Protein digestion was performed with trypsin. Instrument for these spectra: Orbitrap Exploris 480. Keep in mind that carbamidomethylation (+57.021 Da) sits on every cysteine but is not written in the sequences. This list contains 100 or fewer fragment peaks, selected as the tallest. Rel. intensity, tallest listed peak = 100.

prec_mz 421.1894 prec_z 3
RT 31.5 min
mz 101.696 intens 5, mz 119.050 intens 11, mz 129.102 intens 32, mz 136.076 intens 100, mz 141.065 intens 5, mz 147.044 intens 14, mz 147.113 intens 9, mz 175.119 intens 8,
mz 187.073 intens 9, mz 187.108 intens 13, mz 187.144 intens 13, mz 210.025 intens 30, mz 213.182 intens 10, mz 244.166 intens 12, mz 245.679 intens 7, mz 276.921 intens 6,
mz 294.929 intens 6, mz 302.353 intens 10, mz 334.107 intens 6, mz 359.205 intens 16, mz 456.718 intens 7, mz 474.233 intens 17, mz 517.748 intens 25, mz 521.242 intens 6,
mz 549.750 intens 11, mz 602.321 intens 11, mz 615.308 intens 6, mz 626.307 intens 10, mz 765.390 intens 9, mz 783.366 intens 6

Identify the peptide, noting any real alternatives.
YGEM[Oxidation]YKDSPR, probability 99%

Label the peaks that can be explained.
136.076: imm. Y, 517.748: y_9-CH4SO^2, 474.233: y_4, 359.205: y_3, 602.321: y_5, 549.750: y_9^2, 187.073: GE internal, 765.390: y_6, 175.119: y_1, 456.718: y_7^2, 521.242: y_8^2, 334.107: GEM[Oxidation] internal

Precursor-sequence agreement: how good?
The m/z calculates to 421.1888, so the error is +1.5 ppm.

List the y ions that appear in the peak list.
y1, y3, y4, y5, y6, y7, y8 and y9.

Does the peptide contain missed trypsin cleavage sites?
Missed cleavage count: 1; located after K6.